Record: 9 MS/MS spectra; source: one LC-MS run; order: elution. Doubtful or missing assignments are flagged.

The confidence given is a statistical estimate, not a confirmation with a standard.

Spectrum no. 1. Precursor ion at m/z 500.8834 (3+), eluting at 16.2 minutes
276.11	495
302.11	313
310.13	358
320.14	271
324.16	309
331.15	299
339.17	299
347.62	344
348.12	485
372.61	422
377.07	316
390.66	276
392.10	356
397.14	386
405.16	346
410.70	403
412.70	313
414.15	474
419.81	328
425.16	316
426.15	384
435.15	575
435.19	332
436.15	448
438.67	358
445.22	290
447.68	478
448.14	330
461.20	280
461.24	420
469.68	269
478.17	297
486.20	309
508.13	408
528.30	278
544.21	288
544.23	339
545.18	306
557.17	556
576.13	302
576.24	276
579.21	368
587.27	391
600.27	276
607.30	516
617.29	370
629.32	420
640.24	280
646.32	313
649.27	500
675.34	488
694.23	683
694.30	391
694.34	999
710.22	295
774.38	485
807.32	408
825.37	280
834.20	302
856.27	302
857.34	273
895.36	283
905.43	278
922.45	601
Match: unidentified
Neutral mass: 1499.628 Da

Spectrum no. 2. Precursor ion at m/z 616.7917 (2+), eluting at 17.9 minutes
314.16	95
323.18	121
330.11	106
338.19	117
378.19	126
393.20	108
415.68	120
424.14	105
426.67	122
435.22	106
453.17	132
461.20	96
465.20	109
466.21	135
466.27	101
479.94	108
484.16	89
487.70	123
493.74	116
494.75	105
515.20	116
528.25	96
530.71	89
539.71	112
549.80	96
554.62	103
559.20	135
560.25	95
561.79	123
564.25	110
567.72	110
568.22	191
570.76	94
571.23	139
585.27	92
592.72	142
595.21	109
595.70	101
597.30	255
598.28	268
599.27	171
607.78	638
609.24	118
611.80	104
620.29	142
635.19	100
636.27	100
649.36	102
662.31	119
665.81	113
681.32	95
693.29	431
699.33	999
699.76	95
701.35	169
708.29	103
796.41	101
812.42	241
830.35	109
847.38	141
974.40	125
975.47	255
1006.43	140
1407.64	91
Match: QEYITQEGHK
ID confidence: 55%
Not ruled out: something unlisted, probability 45%
Neutral mass: 1231.569 Da
Peaks accounted for:
- y5, 598.28
- precursor-H2O²⁺, 607.78
- y6-H2O, 681.32
- y6, 699.33
- y7, 812.42

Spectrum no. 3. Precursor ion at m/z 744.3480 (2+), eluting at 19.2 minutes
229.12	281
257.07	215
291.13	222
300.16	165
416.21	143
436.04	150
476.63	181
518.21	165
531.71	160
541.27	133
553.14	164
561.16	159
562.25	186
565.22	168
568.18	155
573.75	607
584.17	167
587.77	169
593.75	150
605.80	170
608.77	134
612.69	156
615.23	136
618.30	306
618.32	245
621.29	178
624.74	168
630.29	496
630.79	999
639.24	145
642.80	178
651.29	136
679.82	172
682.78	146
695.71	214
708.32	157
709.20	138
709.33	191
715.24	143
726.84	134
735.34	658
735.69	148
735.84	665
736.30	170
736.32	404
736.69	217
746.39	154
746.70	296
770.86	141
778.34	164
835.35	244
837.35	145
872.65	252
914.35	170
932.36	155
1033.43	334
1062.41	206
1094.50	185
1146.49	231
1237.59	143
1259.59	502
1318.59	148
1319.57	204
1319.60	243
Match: EVILTN[-17.0265]GC[+57.0215]PTGESK
ID confidence: 75%
Not ruled out: something unlisted, probability 25%
Neutral mass: 1486.681 Da
Peaks accounted for:
- b2, 229.12
- y11²⁺, 573.75
- y6, 618.30
- y12-H2O²⁺, 621.29
- y12²⁺, 630.29
- y13²⁺, 679.82
- precursor-H2O²⁺, 735.34
- precursor-NH3²⁺, 735.84
- y7, 778.34
- y8, 835.35
- y9-H2O, 914.35
- y9, 932.36
- y10, 1033.43
- y11, 1146.49
- y12, 1259.59

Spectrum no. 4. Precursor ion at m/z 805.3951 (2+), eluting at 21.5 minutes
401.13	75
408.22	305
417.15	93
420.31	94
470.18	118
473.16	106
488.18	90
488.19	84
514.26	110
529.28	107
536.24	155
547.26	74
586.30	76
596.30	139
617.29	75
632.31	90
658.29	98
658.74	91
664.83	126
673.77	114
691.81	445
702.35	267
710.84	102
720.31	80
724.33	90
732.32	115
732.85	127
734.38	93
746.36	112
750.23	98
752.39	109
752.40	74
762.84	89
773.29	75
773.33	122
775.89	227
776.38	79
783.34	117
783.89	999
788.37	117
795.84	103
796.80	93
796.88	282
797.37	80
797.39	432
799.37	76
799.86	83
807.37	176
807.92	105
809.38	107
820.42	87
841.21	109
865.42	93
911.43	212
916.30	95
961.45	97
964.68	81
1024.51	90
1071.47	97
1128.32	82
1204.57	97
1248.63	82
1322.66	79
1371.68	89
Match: no confident match
Neutral mass: 1608.776 Da

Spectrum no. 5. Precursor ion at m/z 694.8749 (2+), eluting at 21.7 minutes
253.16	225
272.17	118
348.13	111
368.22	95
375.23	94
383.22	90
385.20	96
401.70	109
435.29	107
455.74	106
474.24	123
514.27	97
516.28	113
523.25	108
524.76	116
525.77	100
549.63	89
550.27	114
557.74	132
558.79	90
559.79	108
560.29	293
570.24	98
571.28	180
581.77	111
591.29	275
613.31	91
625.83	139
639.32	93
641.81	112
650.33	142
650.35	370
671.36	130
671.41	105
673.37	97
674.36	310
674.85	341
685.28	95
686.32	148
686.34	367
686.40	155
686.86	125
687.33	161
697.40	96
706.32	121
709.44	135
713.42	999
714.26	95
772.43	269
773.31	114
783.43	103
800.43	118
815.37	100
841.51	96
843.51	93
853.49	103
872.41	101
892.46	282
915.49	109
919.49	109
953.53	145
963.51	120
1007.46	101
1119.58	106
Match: LRPLLDSGTMGTK
ID confidence: 35%
Not ruled out: something unlisted, probability 65%
Neutral mass: 1387.735 Da
Peaks accounted for:
- b2-NH3, 253.16
- y11²⁺, 560.29
- b12-NH3²⁺, 613.31
- b9, 953.53
- y11, 1119.58

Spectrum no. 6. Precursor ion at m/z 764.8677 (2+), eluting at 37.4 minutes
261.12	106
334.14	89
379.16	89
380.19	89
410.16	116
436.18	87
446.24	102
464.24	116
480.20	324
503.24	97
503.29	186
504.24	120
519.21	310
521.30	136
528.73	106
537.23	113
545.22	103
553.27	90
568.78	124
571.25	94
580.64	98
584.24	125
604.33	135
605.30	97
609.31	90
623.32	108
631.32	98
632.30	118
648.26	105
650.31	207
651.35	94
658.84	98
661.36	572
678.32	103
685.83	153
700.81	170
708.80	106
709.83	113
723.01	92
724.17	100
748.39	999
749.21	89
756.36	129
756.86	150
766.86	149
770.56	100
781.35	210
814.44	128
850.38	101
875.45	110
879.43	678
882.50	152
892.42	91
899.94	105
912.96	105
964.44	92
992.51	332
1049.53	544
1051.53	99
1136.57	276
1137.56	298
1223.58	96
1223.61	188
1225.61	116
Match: SAFSSGLMSGTGSALR
ID confidence: 99%
Not ruled out: -
Error: -9.3 ppm
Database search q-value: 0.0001
Neutral mass: 1527.721 Da
Peaks accounted for:
- FSSG internal, 379.16
- b5, 480.20
- y5, 503.29
- b6-H2O, 519.21
- b6, 537.23
- y12²⁺, 568.78
- y6, 604.33
- b7-H2O, 632.30
- b7, 650.31
- y7, 661.36
- y14²⁺, 685.83
- y8, 748.39
- precursor-NH3²⁺, 756.36
- b8, 781.35
- y9, 879.43
- y10, 992.51
- y11, 1049.53
- y12, 1136.57
- y13, 1223.61

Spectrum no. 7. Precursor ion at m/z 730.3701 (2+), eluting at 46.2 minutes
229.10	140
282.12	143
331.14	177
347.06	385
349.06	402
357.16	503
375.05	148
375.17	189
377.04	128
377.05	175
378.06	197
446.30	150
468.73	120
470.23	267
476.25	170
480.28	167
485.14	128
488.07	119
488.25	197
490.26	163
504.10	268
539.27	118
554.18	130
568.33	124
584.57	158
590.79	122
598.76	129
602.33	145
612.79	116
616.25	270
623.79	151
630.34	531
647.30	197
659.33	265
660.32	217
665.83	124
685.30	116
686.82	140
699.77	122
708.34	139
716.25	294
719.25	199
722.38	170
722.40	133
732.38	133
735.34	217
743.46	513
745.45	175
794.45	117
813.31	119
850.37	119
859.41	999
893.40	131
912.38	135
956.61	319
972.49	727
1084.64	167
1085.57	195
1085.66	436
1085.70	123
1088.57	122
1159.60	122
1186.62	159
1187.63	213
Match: AAMTLLNDASDLPK
ID confidence: 90%
Not ruled out: -
Error: -9.0 ppm
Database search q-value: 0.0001
Neutral mass: 1458.726 Da
Peaks accounted for:
- b4-H2O, 357.16
- b4, 375.17
- b5-H2O, 470.23
- b5, 488.25
- y6, 630.34
- y12²⁺, 659.33
- y8, 859.41
- y9, 972.49
- y10, 1085.57
- y11, 1186.62
- y11 iso1, 1187.63

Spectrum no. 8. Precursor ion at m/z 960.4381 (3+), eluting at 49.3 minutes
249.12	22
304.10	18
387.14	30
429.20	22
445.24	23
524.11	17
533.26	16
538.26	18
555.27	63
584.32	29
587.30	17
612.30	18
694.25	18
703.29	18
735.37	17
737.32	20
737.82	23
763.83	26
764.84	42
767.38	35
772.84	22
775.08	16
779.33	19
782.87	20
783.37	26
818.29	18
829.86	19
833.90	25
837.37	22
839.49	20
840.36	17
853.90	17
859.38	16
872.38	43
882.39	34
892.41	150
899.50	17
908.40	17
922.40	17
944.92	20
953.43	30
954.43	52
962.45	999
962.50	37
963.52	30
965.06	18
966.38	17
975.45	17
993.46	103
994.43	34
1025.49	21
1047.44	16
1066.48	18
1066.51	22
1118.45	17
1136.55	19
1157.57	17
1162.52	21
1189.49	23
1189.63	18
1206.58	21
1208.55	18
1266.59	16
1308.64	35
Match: VGDSPVPGAGAYADDTAGAAAATGDGDILM[+15.9949]R picked at isotope +1
ID confidence: 60%
Not ruled out: something unlisted, probability 40%
Neutral mass: 2878.292 Da (M+1 peak)
Peaks accounted for:
- b6, 555.27
- y8, 892.41
- precursor-NH3³⁺, 954.43
- y9-H2O, 975.45
- y9, 993.46
- y25²⁺, 1162.52
- y12, 1206.58

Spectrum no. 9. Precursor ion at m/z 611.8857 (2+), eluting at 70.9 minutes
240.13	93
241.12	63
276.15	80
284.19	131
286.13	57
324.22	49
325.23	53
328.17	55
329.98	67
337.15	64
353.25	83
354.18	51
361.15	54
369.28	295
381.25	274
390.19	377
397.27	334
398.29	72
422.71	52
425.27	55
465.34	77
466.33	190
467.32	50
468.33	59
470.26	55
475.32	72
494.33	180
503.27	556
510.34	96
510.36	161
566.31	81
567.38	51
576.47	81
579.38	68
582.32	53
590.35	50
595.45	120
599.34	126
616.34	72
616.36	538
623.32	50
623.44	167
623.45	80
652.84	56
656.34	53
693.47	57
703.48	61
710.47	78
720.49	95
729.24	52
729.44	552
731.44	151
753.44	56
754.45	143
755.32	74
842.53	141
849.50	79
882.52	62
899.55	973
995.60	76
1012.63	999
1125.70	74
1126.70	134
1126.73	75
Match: PLLGLILLNEK
ID confidence: 99%
Not ruled out: -
Error: -10.5 ppm
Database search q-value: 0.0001
Neutral mass: 1221.757 Da
Peaks accounted for:
- y2, 276.15
- LLG internal, 284.19
- b3, 324.22
- a4, 353.25
- b4, 381.25
- y3, 390.19
- LLGL internal, 397.27
- a5, 466.33
- LLNE internal, 470.26
- b5, 494.33
- y4, 503.27
- y5-NH3, 599.34
- y5, 616.36
- b7, 720.49
- y6, 729.44
- y7, 842.53
- y8-NH3, 882.52
- y8, 899.55
- y9-NH3, 995.60
- y9, 1012.63
- y10, 1125.70

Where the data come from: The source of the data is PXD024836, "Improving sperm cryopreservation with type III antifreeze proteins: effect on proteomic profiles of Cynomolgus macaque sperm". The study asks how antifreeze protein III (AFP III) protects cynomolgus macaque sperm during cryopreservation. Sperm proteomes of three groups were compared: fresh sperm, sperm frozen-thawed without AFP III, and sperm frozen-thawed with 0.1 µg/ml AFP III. Sample conditions: organism: Macaca fascicularis; material: sperm. enzyme=trypsin. The experiment used timsTOF Pro as its mass spectrometer.